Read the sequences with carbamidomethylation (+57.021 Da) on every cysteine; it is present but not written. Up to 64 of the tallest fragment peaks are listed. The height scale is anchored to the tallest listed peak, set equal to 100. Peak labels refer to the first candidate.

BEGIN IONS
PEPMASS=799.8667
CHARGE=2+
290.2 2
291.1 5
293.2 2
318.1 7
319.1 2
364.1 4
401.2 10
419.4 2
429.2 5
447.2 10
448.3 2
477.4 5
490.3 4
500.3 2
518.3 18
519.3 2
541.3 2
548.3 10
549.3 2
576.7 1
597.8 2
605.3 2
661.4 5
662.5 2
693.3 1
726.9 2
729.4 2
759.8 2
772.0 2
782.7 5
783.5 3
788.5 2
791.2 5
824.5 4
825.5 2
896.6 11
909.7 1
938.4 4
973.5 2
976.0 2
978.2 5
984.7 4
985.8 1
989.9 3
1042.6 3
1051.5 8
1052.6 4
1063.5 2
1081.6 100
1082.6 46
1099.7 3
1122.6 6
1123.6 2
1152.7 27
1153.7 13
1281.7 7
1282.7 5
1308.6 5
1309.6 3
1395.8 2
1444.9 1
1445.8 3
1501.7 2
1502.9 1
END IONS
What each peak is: 291.1 (y3 +SGK) | 477.4 (y4 +W) | 548.3 (y5 +A) | 661.4 (y6 +I) | 824.5 (y7 +Y) | 1081.6 (y9 +PC) | 541.3 (y9^2) | 1152.7 (y10 +A) | 1281.7 (y11 +E) | 1501.7 (y13 +GY) | 318.1 (b3 +PGY) | 447.2 (b4 +E) | 518.3 (b5 +A) | 938.4 (b8 +PCY) | 1051.5 (b9 +I) | 1122.6 (b10 +A) | 1308.6 (b11 +W) | 429.2 (b4-H2O) | 290.2 (a3) | 490.3 (a5) | 448.3 (b4 iso1) | 519.3 (b5 iso1) | 549.3 (y5 iso1) | 662.5 (y6 iso1) | 825.5 (y7 iso1) | 1052.6 (b9 iso1) | 1082.6 (y9 iso1) | 1123.6 (b10 iso1) | 1153.7 (y10 iso1) | 1282.7 (y11 iso1) | 1309.6 (b11 iso1) | 1502.9 (y13 iso1)
Candidate: PGYEAPCYIAWSGK
Reliability: 0.99
Other possibilities: none found
Chemical formula: C74H103N17O21S
Bonds covered: 9 of 13
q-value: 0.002
Residues whose order the peaks leave open: G2-Y3, P6-C7, S12-K14

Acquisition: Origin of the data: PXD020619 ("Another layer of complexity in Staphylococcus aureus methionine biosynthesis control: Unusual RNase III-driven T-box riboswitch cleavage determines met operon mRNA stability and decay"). Source species: Staphylococcus aureus subsp. aureus str. Newman. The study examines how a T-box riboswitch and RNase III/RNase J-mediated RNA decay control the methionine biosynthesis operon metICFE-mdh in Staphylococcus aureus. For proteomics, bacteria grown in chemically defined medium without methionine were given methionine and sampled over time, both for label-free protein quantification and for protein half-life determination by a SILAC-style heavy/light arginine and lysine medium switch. Sample conditions: strain: Newman; material: cells; medium: chemically defined medium without methionine; treatment: methionine addition after methionine deprivation; dose: 10 mM methionine. The digestion used trypsin. Fragments were measured at unit resolution, so match them within 0.5 m/z.